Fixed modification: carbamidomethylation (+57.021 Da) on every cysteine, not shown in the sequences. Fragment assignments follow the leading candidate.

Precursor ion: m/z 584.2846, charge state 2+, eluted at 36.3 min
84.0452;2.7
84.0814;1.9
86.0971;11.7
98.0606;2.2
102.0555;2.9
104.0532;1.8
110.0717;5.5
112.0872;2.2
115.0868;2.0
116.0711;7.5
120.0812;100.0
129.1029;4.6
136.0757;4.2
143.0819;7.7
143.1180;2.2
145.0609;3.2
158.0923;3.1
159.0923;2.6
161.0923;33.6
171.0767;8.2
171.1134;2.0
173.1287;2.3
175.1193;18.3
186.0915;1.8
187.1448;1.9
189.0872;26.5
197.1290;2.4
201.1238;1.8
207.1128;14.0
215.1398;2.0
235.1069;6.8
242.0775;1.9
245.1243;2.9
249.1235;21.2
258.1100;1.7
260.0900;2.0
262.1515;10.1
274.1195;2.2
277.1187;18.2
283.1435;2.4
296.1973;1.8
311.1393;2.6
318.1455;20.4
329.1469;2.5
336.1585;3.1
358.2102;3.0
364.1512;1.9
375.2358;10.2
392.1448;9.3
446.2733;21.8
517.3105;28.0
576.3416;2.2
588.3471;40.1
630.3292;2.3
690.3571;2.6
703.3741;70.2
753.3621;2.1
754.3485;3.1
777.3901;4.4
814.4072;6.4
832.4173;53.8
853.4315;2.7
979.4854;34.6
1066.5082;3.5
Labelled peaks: 175.1193 y1; 262.1515 y2; 375.2358 y3; 446.2733 y4; 517.3105 y5; 588.3471 y6; 703.3741 y7; 832.4173 y8; 979.4854 y9; 1066.5082 y10; 189.0872 b2; 336.1585 b3; 158.0923 y1-NH3; 245.1243 y2-NH3; 358.2102 y3-NH3; 814.4072 y8-H2O; 171.0767 b2-H2O; 318.1455 b3-H2O; 161.0923 a2; 115.0868 internal AA-CO; 143.0819 internal AA; 173.1287 internal LS-CO; 201.1238 internal LS; 207.1128 internal SF-CO; 235.1069 internal SF; 249.1235 internal FE-CO; 258.1100 internal DAA; 277.1187 internal FE; 329.1469 internal DAAA; 364.1512 internal SFE; 392.1448 internal FED; 84.0452 imm E-H2O; 86.0971 imm L/I; 102.0555 imm E; 112.0872 imm R-NH3; 120.0812 imm F
Putative peptide: TSFEDAAALSR
Confidence: near certain
Other candidates: nothing close
PTMs: none | Elemental formula: C49H78N14O19 | Theoretical neutral mass: 1166.5568 Da | Mass error: -1.8 ppm | Bonds covered: 10 of 10 | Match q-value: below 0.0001 | Protein match: Pyridoxamine 5'-phosphate oxidase N-terminal domain-containing protein (FRAAL3662, Q0RJK7) | Order not fixed by the main ion series: none

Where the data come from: Derived from Frankia alni ACN14a. Experimental condition: strain: ACN14a. Proteins were cut into peptides with trypsin. Acquisition instrument: Q Exactive.